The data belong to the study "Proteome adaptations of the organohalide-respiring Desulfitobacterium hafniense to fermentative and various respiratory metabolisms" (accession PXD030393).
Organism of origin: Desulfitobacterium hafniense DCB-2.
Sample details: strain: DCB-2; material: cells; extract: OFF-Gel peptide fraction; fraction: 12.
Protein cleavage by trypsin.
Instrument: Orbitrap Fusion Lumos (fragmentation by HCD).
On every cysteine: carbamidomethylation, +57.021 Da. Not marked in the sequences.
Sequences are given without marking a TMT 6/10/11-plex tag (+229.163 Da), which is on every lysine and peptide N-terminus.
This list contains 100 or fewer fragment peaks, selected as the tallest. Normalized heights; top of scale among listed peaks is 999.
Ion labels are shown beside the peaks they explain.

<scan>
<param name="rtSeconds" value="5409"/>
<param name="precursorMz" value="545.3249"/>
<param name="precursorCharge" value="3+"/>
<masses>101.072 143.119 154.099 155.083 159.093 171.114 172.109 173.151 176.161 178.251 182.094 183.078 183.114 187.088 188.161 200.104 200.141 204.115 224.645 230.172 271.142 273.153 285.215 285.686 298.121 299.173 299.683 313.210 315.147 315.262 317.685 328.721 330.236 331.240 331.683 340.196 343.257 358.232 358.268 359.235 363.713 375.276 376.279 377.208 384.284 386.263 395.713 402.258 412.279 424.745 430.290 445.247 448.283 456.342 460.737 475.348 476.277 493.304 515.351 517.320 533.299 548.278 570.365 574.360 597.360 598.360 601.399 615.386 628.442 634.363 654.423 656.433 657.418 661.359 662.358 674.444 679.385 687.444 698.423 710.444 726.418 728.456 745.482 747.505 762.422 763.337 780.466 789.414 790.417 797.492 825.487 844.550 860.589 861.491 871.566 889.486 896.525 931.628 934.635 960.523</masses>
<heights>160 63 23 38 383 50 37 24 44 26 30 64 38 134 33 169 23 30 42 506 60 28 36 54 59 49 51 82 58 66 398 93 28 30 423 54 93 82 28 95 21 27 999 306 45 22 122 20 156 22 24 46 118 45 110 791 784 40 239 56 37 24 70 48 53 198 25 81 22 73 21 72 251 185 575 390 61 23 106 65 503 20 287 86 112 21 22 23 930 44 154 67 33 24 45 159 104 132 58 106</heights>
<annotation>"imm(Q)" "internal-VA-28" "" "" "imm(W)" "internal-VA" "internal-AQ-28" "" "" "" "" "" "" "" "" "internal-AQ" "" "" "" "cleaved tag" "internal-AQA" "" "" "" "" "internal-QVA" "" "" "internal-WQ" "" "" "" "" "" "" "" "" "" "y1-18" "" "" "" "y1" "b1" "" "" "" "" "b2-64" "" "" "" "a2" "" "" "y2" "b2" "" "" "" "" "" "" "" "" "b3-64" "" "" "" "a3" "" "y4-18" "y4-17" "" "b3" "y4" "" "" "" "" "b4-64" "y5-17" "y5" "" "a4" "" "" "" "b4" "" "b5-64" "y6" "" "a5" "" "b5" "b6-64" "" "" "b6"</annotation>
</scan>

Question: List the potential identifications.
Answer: M(ox)VWQVAQAVK [very high]

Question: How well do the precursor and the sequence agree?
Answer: Using the theoretical m/z of 545.3215, one obtains an error of +6.2 ppm.

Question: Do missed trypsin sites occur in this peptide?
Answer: The peptide contains none.